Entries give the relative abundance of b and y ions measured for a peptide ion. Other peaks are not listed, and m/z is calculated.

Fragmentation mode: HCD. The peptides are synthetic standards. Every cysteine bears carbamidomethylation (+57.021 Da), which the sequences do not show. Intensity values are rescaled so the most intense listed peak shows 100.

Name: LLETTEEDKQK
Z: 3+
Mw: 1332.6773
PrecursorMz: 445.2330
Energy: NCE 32
MZ: [147.11,202.14,227.18,259.65,275.17,324.17,356.22,388.69,403.27,439.22,457.27,489.74,518.29,554.26,610.80,647.34,776.38,877.43,978.47,1107.52]
intensity: [46,2,70,4,35,2,3,14,69,66,1,85,54,61,45,93,91,100,75,11]
label: ["y1","y3^2","b2","y4^2","y2","y5^2","b3","y6^2","y3","y7^2","b4","y8^2","y4","y9^2","y10^2","y5","y6","y7","y8","y9"]

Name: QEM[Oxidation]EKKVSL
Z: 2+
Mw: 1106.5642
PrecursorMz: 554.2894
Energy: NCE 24
MZ: [132.10,219.13,258.11,318.20,395.69,405.14,425.74,445.23,446.30,488.74,490.26,534.19,574.39,662.28,703.43,790.38,850.47,889.44]
intensity: [5,86,22,17,8,9,20,76,28,100,28,22,38,8,21,27,52,57]
label: ["y1","y2","b2","y3","b6^2","b3","y7^2","b7^2","y4","b8^2","y8^2","b4","y5","b5","y6","b6","y7","b7"]

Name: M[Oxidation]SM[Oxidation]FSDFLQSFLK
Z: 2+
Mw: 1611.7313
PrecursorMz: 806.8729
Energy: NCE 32
MZ: [147.11,235.07,260.20,382.11,407.27,494.30,529.18,622.36,689.84,731.24,735.44,878.31,882.51,991.39,997.54,1084.57,1231.64,1378.67,1465.70]
intensity: [26,60,29,58,24,67,8,40,4,6,36,6,41,4,51,100,88,14,8]
label: ["y1","b2","y2","b3","y3","y4","b4","y5","y11^2","b6","y6","b7","y7","b8","y8","y9","y10","y11","y12"]

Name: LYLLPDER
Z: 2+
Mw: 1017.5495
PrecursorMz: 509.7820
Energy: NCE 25
MZ: [175.12,258.62,277.15,304.16,315.17,371.71,390.24,419.19,453.24,503.32,516.24,600.38,629.33,715.40,742.41,905.47]
intensity: [2,5,98,31,2,1,60,2,3,6,97,1,48,1,100,10]
label: ["y1","y4^2","b2","y2","y5^2","y6^2","b3","y3","y7^2","b4","y4","b5","y5","b6","y6","y7"]

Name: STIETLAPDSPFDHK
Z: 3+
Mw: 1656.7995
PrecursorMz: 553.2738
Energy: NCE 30
MZ: [147.11,189.09,200.10,322.16,365.68,399.20,431.21,471.72,507.24,532.26,546.27,563.78,614.30,643.32,645.35,678.83,716.38,730.35,735.37,845.38,942.43,1013.47]
intensity: [63,47,4,11,14,10,6,100,39,16,6,8,28,39,9,21,21,30,27,12,97,25]
label: ["y1","b2","y3^2","y5^2","y6^2","y3","b4","y8^2","y9^2","b5","y4","y10^2","y11^2","y5","b6","y12^2","b7","y6","y13^2","y7","y8","y9"]

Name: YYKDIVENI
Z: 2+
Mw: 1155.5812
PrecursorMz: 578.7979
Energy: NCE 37
MZ: [132.10,246.14,327.13,455.23,570.26,683.34,782.41,830.46]
intensity: [59,34,23,12,100,69,31,10]
label: ["y1","y2","b2","b3","b4","b5","b6","y7"]

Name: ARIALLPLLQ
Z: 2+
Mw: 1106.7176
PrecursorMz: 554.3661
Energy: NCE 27
MZ: [147.08,228.15,260.16,319.72,341.23,368.25,373.24,412.27,424.79,470.30,481.33,525.35,583.38,638.43,696.47,735.49,848.57,961.66]
intensity: [82,1,49,3,1,40,1,2,13,44,6,10,6,80,1,2,100,92]
label: ["y1","b2","y2","b6^2","b3","b7^2","y3","b4","b8^2","y4","b9^2","b5","y5","b6","y6","b7","b8","b9"]

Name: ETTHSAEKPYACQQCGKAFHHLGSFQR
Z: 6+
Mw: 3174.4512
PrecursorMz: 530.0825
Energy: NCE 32
MZ: [175.12,235.11,303.18,354.20,422.72,442.71,450.25,462.25,491.25,515.59,537.28,558.28,564.79,594.30,600.31,600.96,608.29,654.31,688.30,692.87,707.38,732.34,756.32,764.69,772.88,844.44,981.46]
intensity: [17,3,18,3,46,3,9,2,15,22,12,7,10,100,24,6,15,19,10,17,56,6,5,15,13,17,3]
label: ["y1","b4^2","y2","y6^2","y7^2","b8^2","y3","y12^3","y8^2","y13^3","y4","y14^3","y9^2","y5","y10^2","y15^3","b11^2","y16^3","b12^2","y12^2","y6","y18^3","b7","y19^3","y13^2","y7","b9"]

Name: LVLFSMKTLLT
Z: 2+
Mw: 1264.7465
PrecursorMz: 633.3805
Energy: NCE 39
MZ: [120.07,213.16,326.24,575.38,691.38,706.42,793.45,920.53,940.52,1033.61]
intensity: [20,100,14,6,4,3,9,9,4,2]
label: ["y1","b2","b3","y5","b6","y6","y7","b8","y8","b9"]

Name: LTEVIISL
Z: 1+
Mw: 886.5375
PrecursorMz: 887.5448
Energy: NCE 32
MZ: [215.14,219.13,332.22,344.18,443.25,556.33]
intensity: [14,7,4,46,100,33]
label: ["b2","y2","y3","b3","b4","b5"]